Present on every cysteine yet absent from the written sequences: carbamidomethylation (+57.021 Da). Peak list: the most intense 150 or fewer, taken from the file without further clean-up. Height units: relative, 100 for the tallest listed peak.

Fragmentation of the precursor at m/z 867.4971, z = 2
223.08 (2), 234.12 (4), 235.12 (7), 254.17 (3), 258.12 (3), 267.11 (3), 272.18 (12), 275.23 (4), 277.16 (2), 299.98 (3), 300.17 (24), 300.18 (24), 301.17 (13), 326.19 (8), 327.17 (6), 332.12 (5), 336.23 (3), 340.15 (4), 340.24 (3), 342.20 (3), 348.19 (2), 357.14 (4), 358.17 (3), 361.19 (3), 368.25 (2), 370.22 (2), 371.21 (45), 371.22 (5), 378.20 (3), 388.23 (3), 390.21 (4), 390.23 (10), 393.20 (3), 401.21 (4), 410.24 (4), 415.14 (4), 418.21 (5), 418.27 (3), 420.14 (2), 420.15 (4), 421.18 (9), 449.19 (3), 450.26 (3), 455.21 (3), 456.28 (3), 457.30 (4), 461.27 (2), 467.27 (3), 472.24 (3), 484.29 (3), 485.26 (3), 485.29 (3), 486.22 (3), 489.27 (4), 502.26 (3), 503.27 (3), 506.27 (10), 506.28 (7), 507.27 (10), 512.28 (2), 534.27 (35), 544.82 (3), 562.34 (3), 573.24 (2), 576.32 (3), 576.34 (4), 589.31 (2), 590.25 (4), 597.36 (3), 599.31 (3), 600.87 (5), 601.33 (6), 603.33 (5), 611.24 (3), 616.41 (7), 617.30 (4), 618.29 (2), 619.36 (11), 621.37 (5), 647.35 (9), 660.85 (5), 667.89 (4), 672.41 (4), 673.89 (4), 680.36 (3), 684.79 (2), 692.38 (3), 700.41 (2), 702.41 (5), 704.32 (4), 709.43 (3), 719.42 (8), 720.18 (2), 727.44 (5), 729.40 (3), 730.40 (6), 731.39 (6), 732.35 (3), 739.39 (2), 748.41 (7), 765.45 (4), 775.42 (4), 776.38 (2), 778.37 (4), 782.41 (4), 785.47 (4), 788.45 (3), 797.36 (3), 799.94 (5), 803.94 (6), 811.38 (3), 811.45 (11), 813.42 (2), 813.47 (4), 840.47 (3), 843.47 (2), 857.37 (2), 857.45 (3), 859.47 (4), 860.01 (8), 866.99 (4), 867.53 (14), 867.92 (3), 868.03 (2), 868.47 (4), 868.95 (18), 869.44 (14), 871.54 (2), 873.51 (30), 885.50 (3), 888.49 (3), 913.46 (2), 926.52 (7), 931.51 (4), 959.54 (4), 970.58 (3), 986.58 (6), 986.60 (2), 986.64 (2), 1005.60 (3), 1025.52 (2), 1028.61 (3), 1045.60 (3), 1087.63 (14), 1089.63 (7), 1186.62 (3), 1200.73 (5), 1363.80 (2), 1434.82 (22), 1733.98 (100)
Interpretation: LWAYLTIQELLSKR (secure)
Modified residues: none
Error: -4.6 ppm
Intensity explained: 39%
Bonds covered: 7 of 13
Neutral mass: 1732.980 Da
Order not fixed by the main ion series: L1-W2, Q8-E9, L10-R14
Peak annotations: 272.18 a_2 | 300.17 b_2 | 348.19 internal-AYL | 371.21 b_3 | 378.20 internal-YLT | 472.24 internal-TIQE | 485.29 y_8-NH3 2+ | 534.27 b_4 | 600.87 y_10 2+ | 616.41 y_5 | 619.36 a_5 | 647.35 b_5 | 673.89 y_11-NH3 2+ | 727.44 y_6-H2O | 748.41 b_6 | 843.47 b_7-H2O | 873.51 y_7 | 986.60 y_8 | 1087.63 y_9 | 1200.73 y_10 | 1363.80 y_11 | 1434.82 y_12 | 1733.98 precursor

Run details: Cleaved with trypsin. Run on timsTOF Pro.